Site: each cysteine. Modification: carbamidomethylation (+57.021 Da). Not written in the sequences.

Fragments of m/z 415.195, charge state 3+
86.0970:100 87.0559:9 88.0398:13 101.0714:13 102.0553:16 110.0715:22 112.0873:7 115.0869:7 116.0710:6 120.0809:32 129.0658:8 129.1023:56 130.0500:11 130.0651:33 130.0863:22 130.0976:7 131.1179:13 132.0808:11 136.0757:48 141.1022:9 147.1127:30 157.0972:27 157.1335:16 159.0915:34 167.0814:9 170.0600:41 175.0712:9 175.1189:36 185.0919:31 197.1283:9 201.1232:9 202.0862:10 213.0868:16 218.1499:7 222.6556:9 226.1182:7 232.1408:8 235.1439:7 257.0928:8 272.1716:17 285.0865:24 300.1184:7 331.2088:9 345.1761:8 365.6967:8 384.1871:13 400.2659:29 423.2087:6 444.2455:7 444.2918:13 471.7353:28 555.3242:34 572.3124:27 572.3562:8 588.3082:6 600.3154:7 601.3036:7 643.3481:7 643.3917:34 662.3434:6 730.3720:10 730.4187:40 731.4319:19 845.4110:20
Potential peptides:
1. WDPDSAGDKPR | very strong, 99%
Calculated monoisotopic mass: 1242.5629 Da
Matched intensity: 20%
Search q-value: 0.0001
Protein match: Succinate dehydrogenase [ubiquinone] iron-sulfur subunit, mitochondrial (SDHB, A0A671VKF0)
Location: 46-56
Species: Sparus aurata
Residues whose order the peaks leave open: W1-D2, G7-D8
Fragment assignments:
86.0970 100 ?
87.0559 9 ?
88.0398 13 immonium D
101.0714 13 ?
102.0553 16 ?
110.0715 22 ?
112.0873 7 immonium R-NH3
115.0869 7 ?
116.0710 6 ?
120.0809 32 ?
129.0658 8 ?
129.1023 56 ?
130.0500 11 ?
130.0651 33 ?
130.0863 22 ?
130.0976 7 ?
131.1179 13 ?
132.0808 11 ?
136.0757 48 ?
141.1022 9 ?
147.1127 30 ?
157.0972 27 ?
157.1335 16 ?
159.0915 34 immonium W
167.0814 9 ?
170.0600 41 ?
175.0712 9 ?
175.1189 36 y1
185.0919 31 ?
197.1283 9 ?
201.1232 9 ?
202.0862 10 ?
213.0868 16 ?
218.1499 7 ?
222.6556 9 ?
226.1182 7 ?
232.1408 8 ?
235.1439 7 ?
257.0928 8 ?
272.1716 17 y2
285.0865 24 ?
300.1184 7 ?
331.2088 9 ?
345.1761 8 ?
365.6967 8 y7^2+
384.1871 13 ?
400.2659 29 y3
423.2087 6 y8^2+
444.2455 7 ?
444.2918 13 ?
471.7353 28 y9^2+
555.3242 34 ?
572.3124 27 y5
572.3562 8 ?
588.3082 6 ?
600.3154 7 ?
601.3036 7 ?
643.3481 7 y6
643.3917 34 ?
662.3434 6 ?
730.3720 10 ?
730.4187 40 ?
731.4319 19 ?
845.4110 20 y8

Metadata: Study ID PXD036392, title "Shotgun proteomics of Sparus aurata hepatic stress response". Organism(s): Sparus aurata. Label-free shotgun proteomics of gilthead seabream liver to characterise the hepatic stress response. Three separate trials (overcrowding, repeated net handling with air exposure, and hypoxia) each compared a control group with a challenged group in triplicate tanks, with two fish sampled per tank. Sample conditions: material: liver; trial: overcrowding; time: 54 days. Protein digestion was performed with trypsin. Note that the instrument was Q Exactive.